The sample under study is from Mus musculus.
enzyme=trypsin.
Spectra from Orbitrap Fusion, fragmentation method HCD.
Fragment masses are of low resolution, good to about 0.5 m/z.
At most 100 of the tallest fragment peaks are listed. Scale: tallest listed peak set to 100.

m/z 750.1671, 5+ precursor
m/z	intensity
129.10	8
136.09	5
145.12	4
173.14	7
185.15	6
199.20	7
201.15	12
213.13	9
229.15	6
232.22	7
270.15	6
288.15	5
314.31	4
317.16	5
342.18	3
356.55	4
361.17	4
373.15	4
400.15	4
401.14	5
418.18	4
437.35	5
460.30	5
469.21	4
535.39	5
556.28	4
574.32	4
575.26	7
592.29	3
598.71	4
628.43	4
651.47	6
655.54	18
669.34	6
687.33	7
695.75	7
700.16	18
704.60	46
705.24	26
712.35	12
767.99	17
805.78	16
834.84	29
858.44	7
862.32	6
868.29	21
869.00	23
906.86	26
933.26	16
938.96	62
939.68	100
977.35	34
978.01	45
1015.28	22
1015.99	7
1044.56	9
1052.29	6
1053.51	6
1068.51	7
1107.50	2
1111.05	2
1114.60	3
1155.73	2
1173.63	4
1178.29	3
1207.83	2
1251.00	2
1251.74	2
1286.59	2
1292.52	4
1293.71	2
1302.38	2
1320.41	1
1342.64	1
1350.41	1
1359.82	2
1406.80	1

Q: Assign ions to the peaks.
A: 232.22 = y2 +GR; 361.17 = y3 +E; 460.30 = y4 +V; 575.26 = y5 +D; 712.35 = y6 +H; 1068.51 = y9 +DQI; 655.54 = y11++ +LK; 1107.50 = y18++; 767.99 = y19+++ +S; 805.78 = y20+++ +L; 834.84 = y21+++ +S; 868.29 = y22+++ +T; 906.86 = y23+++ +D; 938.96 = y24+++ +P; 977.35 = y25+++ +D; 145.12 = b2 +GS; 317.16 = b4 +GD; 418.18 = b5 +T; 592.29 = b7 +SS; 705.24 = b8 +L; 933.26 = b10 +ID; 400.15 = b5-H2O; 687.33 = b8-H2O; 1015.28 = b20-H2O++ or y26+++; 136.09 = imm Y

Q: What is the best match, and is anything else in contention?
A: GSGDTSSLIDPDTSLSELRDIYDLKDQIHDVEGR 99%